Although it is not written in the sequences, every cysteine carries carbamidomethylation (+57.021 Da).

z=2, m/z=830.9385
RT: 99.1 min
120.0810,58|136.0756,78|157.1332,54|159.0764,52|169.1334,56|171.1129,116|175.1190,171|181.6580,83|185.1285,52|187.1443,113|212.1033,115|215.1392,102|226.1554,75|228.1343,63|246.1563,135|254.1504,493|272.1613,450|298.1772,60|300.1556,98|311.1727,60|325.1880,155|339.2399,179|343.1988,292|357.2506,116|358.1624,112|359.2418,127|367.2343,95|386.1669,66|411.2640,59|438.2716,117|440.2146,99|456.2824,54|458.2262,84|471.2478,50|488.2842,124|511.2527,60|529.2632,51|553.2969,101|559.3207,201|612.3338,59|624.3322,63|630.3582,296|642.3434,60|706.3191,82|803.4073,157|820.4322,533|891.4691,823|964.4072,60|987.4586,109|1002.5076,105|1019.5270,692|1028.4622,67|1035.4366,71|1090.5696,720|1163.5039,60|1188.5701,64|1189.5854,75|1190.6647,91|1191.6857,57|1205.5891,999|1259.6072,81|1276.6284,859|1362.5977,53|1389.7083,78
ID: IGTLADAQAW(+3.99)AAEIAR (confidence 0.90)
Monoisotopic mass: 1659.8580 Da
Precursor error: +2.7 ppm
Share of listed intensity explained: 78%
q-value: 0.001
Protein's organism: Mycobacterium tuberculosis
Neutral mass: 1659.862 Da
Order not shown by the fragments: I1-G2
Fragment matches: [(157.1332, "internal-LA-CO"), (159.0764, "internal-GT"), (171.1129, "b2"), (175.1190, "y1"), (185.1285, "internal-LA"), (187.1443, "internal-TL-CO"), (215.1392, "internal-TL"), (246.1563, "y2"), (254.1504, "b3-H2O"), (272.1613, "b3"), (300.1556, "internal-LAD"), (343.1988, "internal-GTLA"), (359.2418, "y3"), (367.2343, "b4-H2O"), (386.1669, "internal-ADAQ"), (438.2716, "b5-H2O"), (456.2824, "b5"), (488.2842, "y4"), (553.2969, "b6-H2O"), (559.3207, "y5"), (624.3322, "b7-H2O"), (630.3582, "y6"), (642.3434, "b7"), (803.4073, "y7-NH3"), (820.4322, "y7"), (891.4691, "y8"), (1002.5076, "y9-NH3"), (1019.5270, "y9"), (1090.5696, "y10"), (1188.5701, "y11-NH3"), (1205.5891, "y11"), (1259.6072, "y12-NH3"), (1276.6284, "y12"), (1389.7083, "y13")]

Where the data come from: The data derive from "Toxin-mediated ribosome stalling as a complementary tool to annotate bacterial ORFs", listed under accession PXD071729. Sampled organism(s): Mycobacterium tuberculosis H37Rv. Enzyme: trypsin. The mass spectrometer used for acquisition was Orbitrap Eclipse.